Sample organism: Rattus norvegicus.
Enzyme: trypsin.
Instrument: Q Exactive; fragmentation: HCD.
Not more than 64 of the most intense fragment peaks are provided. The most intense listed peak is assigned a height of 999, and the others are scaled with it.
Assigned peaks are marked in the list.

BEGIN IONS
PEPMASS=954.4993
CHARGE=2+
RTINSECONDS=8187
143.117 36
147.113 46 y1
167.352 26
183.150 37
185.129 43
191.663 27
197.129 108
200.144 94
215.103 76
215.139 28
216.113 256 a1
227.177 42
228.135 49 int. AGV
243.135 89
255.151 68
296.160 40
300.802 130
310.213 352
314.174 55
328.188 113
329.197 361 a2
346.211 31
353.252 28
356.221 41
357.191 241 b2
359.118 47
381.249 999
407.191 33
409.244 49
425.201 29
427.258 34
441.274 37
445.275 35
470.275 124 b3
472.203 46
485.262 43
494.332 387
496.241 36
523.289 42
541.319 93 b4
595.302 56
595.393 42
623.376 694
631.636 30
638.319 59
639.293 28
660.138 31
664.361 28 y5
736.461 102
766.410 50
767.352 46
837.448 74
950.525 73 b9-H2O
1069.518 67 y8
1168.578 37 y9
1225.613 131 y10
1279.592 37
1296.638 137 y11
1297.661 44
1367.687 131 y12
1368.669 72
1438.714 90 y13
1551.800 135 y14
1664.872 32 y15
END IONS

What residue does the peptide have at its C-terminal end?
Lysine, symbol K.

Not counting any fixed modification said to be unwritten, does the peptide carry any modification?
Yes, the peptide has carbamidomethylation on the N-terminus.

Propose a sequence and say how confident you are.
[Carbamidomethyl]-WLLAAAGVEFEEQFLK (0.90)